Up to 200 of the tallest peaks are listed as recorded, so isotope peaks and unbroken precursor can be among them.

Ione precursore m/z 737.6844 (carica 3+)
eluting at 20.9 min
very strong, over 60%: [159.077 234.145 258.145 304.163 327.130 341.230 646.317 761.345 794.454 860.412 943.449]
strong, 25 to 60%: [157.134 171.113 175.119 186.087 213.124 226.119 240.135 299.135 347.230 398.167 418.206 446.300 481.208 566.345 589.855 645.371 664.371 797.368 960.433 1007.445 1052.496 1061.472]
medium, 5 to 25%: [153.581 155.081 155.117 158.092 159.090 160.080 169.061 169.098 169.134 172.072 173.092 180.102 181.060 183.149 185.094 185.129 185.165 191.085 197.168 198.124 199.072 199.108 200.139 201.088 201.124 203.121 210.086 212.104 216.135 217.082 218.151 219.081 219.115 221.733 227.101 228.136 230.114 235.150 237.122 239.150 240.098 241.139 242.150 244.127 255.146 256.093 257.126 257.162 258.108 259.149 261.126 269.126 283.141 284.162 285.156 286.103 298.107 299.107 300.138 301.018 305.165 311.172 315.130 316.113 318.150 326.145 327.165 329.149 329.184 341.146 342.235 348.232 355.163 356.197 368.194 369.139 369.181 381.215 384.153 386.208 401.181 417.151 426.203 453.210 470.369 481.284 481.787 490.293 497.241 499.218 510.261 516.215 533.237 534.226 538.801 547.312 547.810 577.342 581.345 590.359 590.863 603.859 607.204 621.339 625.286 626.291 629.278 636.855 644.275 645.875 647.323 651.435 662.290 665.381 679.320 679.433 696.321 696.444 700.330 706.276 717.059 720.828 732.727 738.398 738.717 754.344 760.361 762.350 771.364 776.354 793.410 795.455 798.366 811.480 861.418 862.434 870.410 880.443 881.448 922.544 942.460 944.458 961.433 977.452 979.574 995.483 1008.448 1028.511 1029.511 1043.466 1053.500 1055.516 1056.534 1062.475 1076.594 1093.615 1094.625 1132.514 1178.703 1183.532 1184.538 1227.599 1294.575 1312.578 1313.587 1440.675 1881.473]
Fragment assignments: y2 +SK (234.15), y3 +I (347.23), y4 +V (446.30), y5 +M (577.34), y6 +S (664.37), y7 +E (793.41), y8 +S (880.44), y9 +D (995.48), y10 +G (1052.50), y11 +M (1183.53), y12 +E (1312.58), y13 +K (1440.68), y18++ (977.45), b2 +SA (159.08), b3 +V (258.15), b4 +A (329.18), b8 (771.36), b10 +KE (1028.51), y2-H2O (216.14), y8-H2O (862.43), y12-H2O (1294.58), y14-NH3++ (776.35), b3-H2O (240.14), b4-H2O (311.17), b5-NH3 (426.20), b6-NH3 (497.24), b8-NH3 (754.34), internal AVA (242.15), internal ANA (257.13), internal VAN (285.16), internal SMV-H2O (300.14), internal NAE (315.13), internal SMV (318.15), internal AEQ (329.15), internal AVAN (356.20), b2 isotope (160.08), y2 isotope (235.15), b3-H2O isotope (241.14), b3 isotope (259.15), y3 isotope (348.23), y8 isotope (881.45), b10 isotope (1029.51), y10 isotope (1053.50), y11 isotope (1184.54), y12 isotope (1313.59)
Proposed sequence: SAVANAEQKEMGDSESMVISK
Est. probability: 99%
Other possibilities: n/a
PTMs: none
Chemical formula: C89H151N25O36S2
Calculated monoisotopic mass: 2210.0195 Da
Precursor mass error: +5.4 ppm
Intensity explained: 27%
Bonds covered: 15 of 20
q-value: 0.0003
Likely also present: ALRPQIDKGNIM[+15.9949]VDLNNER (3+, m/z 738.06): y1 (175.12), b2 (185.13), y2 (304.16), b3 (341.23), y3 (418.21), b5 (566.35), y6 (760.36), b7 (794.45), b8 (922.54), b9 (979.57), b10 (1093.62)

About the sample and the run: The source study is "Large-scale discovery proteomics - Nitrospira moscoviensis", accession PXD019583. The material is from Nitrospira moscoviensis. Sample details: strain: M-1; genome: NZ_CP011801.1; material: cells; medium: NOB mineral salts medium with nitrite; setting: membrane bioreactor, steady state; extract: membrane protein fraction (DDM solubilised). The digesting enzyme was trypsin. For these measurements the instrument was Q Exactive.